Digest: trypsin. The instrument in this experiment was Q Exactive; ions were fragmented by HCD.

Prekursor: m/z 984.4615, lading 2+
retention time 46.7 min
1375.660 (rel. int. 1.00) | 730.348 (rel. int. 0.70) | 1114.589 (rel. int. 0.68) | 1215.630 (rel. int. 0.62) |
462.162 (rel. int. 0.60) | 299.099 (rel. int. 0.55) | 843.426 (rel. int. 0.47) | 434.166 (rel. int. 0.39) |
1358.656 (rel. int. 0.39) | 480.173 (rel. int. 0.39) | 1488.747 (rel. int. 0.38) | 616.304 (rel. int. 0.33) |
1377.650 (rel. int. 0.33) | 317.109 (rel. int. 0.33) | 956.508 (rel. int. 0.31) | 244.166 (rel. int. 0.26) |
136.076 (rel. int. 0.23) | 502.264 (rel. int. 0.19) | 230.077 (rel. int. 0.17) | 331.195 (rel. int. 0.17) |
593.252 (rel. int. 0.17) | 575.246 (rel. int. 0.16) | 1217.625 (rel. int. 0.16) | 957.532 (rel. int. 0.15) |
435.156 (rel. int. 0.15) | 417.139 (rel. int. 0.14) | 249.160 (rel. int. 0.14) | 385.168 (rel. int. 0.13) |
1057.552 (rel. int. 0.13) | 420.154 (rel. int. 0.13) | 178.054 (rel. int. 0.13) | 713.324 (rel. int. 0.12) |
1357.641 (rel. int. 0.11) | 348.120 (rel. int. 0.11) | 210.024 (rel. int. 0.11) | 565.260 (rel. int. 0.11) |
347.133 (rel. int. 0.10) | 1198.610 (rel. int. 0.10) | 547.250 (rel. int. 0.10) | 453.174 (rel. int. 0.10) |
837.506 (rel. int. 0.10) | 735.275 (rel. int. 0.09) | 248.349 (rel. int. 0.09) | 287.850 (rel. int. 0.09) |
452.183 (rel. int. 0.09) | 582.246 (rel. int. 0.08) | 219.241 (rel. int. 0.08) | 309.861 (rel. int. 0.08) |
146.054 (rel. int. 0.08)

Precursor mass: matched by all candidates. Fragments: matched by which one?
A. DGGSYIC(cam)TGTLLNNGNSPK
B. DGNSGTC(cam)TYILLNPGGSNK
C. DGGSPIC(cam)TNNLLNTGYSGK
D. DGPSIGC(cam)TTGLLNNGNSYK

DGGSYIC(cam)TGTLLNNGNSPK, choice A. b and y ion matches: 16 for A, 0 for B, 2 for C and 0 for D.

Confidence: 0.99
Ion assignments: 136.076: Y immonium, 230.077: b3, 244.166: y2, 299.099: b4-18, 317.109: b4, 331.195: y3, 420.154: int. C(cam)TGT, 462.162: b5-18, 480.173: b5, 502.264: y5, 565.260: a6, 575.246: b6-18, 593.252: b6, 616.304: y6, 713.324: y7-17, 730.348: y7, 735.275: b7-18, 843.426: y8, 956.508: y9, 1057.552: y10, 1114.589: y11, 1198.610: y12-17, 1215.630: y12, 1357.641: y13-18, 1375.660: y13, 1488.747: y14